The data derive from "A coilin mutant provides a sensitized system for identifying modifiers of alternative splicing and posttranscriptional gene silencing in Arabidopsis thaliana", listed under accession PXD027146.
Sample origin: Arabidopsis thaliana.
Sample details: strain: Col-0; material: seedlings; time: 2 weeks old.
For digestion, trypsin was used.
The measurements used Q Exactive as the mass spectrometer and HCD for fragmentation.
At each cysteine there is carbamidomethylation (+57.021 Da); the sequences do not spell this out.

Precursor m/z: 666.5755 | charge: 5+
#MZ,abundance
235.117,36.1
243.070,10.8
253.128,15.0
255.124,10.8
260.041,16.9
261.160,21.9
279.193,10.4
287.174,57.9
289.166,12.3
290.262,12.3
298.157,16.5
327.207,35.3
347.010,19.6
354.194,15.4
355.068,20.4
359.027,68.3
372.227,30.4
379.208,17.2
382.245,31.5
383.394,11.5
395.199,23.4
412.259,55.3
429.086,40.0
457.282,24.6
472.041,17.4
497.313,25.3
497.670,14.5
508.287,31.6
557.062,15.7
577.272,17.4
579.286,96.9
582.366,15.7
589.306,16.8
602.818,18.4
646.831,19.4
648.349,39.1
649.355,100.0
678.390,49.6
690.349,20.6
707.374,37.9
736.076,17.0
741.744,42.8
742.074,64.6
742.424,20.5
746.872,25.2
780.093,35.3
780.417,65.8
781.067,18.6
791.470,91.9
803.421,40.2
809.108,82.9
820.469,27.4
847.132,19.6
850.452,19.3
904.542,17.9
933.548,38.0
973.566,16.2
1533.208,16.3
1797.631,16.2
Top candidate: GTVHLIGLLSDGGVHSRLDQVQLLLKGFAER
Confidence: 0.90
PTMs: none | Molecular formula: C148H246N44O43 | Intensity explained: 39% | Bonds covered: 12 of 30 | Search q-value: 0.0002
Annotated peaks:
- 253.128: y(4)-NH3^2+
- 354.194: y(6)^2+
- 395.199: b(4)
- 508.287: b(5)
- 579.286: y(5)
- 678.390: b(7)
- 690.349: y(6)-NH3
- 707.374: y(6)
- 741.744: y(20)^3+
- 742.074: y(20)^3+ 13C
- 780.093: y(21)^3+
- 791.470: b(8)
- 809.108: y(22)^3+
- 820.469: y(7)
- 850.452: b(17)^2+
- 933.548: y(8)
- 973.566: b(10)-H2O